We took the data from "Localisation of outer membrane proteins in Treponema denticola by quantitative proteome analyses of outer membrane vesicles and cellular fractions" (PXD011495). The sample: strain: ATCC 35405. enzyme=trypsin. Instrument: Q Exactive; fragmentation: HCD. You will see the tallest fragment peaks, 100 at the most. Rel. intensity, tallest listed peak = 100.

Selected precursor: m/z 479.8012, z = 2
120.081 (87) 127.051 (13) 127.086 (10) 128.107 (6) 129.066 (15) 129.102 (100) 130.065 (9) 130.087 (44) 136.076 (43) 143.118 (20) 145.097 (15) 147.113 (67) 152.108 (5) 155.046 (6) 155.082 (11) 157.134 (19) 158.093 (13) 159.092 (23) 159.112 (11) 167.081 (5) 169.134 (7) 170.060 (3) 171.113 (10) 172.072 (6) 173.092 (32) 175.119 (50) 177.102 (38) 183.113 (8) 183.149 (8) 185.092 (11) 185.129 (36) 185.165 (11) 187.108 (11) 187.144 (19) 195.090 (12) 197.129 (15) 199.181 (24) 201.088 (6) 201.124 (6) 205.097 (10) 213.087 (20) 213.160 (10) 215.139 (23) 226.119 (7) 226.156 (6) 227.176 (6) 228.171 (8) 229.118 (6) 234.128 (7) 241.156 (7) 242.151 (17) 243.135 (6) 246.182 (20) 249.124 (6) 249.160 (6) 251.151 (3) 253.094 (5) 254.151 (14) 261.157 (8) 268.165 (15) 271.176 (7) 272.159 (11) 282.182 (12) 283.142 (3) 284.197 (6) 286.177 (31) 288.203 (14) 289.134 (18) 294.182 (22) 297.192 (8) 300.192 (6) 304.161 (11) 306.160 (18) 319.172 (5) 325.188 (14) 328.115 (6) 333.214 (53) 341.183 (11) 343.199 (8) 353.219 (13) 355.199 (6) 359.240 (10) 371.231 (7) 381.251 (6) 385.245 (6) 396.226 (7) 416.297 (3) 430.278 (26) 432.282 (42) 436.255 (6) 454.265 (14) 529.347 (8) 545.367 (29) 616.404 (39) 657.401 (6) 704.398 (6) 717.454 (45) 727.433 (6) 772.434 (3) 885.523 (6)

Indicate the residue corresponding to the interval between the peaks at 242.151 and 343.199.
The spacing of 101.048 matches threonine (T), whose residue mass is 101.048.

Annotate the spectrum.
129.066 = b2, 129.102 = y1-H2O, 130.087 = y1-NH3, 147.113 = y1, 228.171 = y2-H2O, 242.151 = b3, 246.182 = y2, 254.151 = internal GLT-H2O, 268.165 = internal LTA-H2O, 272.159 = internal GLT, 284.197 = internal AIV, 286.177 = internal LTA, 300.192 = y6-NH3²⁺, 325.188 = b4-H2O, 333.214 = y3, 343.199 = b4, 371.231 = internal AIVS, 385.245 = internal TAIV, 396.226 = b5-H2O, 432.282 = y4, 545.367 = y5, 616.404 = y6, 717.454 = y7

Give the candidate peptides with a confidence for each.
AGLTAIVSVK (secure)

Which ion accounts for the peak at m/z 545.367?
The annotation at m/z 545.367 is y5, which stands for the last 5 residues (IVSVK), charge 1+.

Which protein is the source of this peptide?
DNA gyrase subunit B (gyrB, O87545), residues 322 to 331.

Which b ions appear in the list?
b2, b3 and b4.

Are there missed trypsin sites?
None present.